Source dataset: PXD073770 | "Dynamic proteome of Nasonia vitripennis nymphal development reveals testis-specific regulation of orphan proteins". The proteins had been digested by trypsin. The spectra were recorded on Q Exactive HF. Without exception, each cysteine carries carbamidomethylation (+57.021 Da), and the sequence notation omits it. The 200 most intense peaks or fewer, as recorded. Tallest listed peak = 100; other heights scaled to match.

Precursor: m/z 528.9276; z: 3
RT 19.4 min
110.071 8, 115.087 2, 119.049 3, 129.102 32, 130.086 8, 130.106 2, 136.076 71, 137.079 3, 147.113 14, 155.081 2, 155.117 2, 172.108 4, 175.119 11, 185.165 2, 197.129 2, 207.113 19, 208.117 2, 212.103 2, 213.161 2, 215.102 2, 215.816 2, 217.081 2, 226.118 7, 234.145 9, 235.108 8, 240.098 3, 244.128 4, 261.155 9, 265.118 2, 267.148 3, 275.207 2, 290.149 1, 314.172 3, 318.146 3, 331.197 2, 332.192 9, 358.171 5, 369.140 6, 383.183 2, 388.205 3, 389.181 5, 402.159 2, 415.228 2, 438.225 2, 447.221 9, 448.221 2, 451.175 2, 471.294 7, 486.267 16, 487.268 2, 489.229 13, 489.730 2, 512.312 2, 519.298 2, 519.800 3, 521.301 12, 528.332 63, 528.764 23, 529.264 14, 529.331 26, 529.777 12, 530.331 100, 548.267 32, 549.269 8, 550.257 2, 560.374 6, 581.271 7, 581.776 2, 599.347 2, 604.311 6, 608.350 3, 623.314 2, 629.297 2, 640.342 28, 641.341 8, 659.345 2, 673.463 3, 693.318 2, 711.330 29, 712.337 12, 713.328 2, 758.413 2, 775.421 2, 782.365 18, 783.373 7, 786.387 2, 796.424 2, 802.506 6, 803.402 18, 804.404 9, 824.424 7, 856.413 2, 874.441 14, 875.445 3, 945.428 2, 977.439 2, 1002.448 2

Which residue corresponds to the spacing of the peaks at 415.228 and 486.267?
The interval measures 71.039 and matches alanine (A), residue mass 71.037.

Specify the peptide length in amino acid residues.
Length: 15 residues.

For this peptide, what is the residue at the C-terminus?
Lysine, written K.

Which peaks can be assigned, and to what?
y1 +K	147.113
y2 +N	261.155
y3 +A	332.192
y4 +D	447.221
y5 +T	548.267
y6 +Y	711.330
y7 +A	782.365
y8 +Y	945.428
y9 +G	1002.448
y10(2+) +P	550.257
b4	415.228
b5 +A	486.267
b7 +PG	640.342
b8 +Y	803.402
b9 +A	874.441
y1-18	129.102
y1-17	130.086
y2-17	244.128
y6-18	693.318
b7-17	623.314
b8-17	786.387
int PG	155.081
int YA-28	207.113
int TD	217.081
int APG	226.118
int YA	235.108
int YT	265.118
int PGY	318.146
int TGQA	358.171
int APGY	389.181
int TDAN	402.159
imm. Y	136.076
y1-18 13C	130.106
imm. Y 13C	137.079
int YA-28 13C	208.117
y4 13C	448.221
b5 13C	487.268
y5 13C	549.269
b7 13C	641.341
y6 13C	712.337
y7 13C	783.373
b8 13C	804.404
b9 13C	875.445

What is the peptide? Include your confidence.
1. KTGQAPGYAYTDANK, probability 0.99

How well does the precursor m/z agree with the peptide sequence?
A theoretical m/z of 528.9266 puts the error at +1.9 ppm.

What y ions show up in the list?
y1, y2, y3, y4, y5, y6, y7, y8, y9 and y10.

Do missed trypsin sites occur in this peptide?
No cut occurred after K1, so the count is 1.